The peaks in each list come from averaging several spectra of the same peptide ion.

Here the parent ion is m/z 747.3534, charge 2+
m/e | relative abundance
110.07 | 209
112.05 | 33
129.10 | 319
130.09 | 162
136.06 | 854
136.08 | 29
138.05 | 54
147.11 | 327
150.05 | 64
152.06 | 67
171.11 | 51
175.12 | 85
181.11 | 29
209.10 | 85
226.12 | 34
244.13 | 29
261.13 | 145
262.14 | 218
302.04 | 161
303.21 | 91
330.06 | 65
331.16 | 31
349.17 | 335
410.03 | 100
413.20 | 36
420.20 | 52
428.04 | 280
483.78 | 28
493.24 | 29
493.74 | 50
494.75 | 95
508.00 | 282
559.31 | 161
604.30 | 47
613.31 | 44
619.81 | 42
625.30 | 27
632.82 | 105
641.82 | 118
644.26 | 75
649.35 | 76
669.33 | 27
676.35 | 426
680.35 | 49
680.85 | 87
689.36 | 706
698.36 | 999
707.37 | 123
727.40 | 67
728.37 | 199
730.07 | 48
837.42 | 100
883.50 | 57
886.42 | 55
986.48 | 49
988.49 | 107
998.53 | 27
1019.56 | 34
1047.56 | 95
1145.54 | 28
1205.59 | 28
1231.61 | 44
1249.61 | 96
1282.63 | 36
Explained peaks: [(147.11, "y1"), (262.14, "y2"), (349.17, "y3"), (559.31, "y5"), (727.40, "y7"), (883.50, "y8"), (998.53, "y9"), (171.11, "b2"), (1145.54, "b11"), (129.10, "y1-18"), (130.09, "y1-17"), (244.13, "y2-18"), (331.16, "y3-18"), (613.31, "y6-17"), (1282.63, "y13-98"), (641.82, "y13-98(2+)"), (669.33, "b7-98"), (837.42, "b9-98"), (1047.56, "b11-98"), (1249.61, "b13-98"), (625.30, "b13-98(2+)"), (698.36, "parent-98(2+)"), (413.20, "int. PISD")]
Leading candidate: IGGTS[+79.9663]DRPAPISDK
Confidence in the match: weak
Other candidates: IGGT[+79.9663]SDRPAPISDK, weak
The peaks do not settle the modification site.
From protein: Transcription termination/antitermination protein NusG (nusG, P0AFG0)
Species: Escherichia coli

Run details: Sample origin: Escherichia coli. Fragmentation = HCD.